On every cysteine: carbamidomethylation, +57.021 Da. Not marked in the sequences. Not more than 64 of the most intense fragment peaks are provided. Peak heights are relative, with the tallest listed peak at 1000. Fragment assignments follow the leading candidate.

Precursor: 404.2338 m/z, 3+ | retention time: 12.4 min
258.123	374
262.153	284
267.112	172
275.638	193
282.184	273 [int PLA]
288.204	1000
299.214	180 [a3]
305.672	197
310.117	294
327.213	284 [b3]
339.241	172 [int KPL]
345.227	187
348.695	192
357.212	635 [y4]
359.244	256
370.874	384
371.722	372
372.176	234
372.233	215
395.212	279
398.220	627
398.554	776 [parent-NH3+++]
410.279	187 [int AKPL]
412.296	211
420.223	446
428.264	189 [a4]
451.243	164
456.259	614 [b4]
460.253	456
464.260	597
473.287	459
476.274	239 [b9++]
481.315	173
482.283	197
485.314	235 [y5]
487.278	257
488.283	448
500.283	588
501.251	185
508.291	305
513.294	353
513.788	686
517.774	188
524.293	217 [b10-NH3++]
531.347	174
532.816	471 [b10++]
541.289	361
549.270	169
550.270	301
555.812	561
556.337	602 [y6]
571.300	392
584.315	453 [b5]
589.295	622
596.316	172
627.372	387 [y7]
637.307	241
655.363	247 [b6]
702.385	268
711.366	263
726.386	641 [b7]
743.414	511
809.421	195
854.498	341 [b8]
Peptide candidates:
1. GRIEQAAKPLAG - 0.99
Chemical formula: C52H91N17O16; Monoisotopic mass: 1209.6830 Da; Precursor mass error: -2.8 ppm; Share of listed intensity explained: 32%; Backbone bonds with an ion: 8 of 11; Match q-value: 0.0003; From protein: von Willebrand factor type A domain protein (MXAN_0776, Q1DE81); Protein's organism: Myxococcus xanthus; Residues whose order the peaks leave open: G1-I3, A11-G12

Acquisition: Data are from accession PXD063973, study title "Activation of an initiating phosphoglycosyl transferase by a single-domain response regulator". Organism(s): Myxococcus xanthus DK 1622. Sample details: strain: DK1622 background; material: cells. Proteolysis: trypsin. Acquired on Orbitrap Exploris 480 with HCD.